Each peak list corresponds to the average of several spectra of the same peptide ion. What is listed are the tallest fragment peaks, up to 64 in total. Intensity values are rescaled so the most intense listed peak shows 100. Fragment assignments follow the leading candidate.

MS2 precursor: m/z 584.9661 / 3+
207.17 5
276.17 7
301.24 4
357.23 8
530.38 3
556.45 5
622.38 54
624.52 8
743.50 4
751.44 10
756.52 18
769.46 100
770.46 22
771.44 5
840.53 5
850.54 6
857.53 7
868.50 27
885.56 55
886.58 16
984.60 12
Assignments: 622.38 y5; 769.46 y6; 868.50 y7; 556.45 y9 2+; 357.23 b3; 885.56 b8; 984.60 b9; 751.44 y6-H2O; 850.54 y7-H2O; 624.52 b6-H2O; 857.53 a8; 756.52 b7 or y13 2+; 770.46 y6 isotope; 886.58 b8 isotope
ID: KLDVVSNEVFSN(+0.98)C(+57.02)LK
Probability correct: 0.90
Competing matches: nothing close
Chemical formula: C76H125N19O26S
Cleavages seen: 5 of 14

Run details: The material is from Zea mays. Method used for fragmentation: HCD. MS2 resolution: low (0.5 m/z tolerance).